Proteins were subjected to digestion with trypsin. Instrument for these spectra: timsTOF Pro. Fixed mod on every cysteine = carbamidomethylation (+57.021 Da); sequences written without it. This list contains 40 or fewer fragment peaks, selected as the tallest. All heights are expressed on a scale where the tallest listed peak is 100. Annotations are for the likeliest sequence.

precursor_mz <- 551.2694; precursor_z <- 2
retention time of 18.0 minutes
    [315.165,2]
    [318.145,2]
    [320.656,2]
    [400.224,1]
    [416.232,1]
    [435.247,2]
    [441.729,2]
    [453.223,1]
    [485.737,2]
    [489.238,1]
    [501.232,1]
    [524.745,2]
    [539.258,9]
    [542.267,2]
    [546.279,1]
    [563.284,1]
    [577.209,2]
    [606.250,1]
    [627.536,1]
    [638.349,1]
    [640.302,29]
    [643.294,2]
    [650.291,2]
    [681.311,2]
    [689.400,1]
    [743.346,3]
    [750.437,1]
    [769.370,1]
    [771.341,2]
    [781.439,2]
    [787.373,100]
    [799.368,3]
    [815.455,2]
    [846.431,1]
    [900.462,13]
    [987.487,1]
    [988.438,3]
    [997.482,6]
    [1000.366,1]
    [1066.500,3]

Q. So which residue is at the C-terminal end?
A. R (arginine).

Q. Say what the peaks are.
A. 539.258 y4, 640.302 y5, 320.656 y5++, 787.373 y6, 900.462 y7, 987.487 y8, 315.165 b3, 563.284 b5, 769.370 y6-H2O, 441.729 y7-H2O++, 485.737 y8-NH3++, 542.267 precursor-H2O++

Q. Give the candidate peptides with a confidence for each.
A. NSIFTSYNR
How sure: very high

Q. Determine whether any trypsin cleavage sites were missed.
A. Missed sites: 0.

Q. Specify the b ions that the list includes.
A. b3 and b5.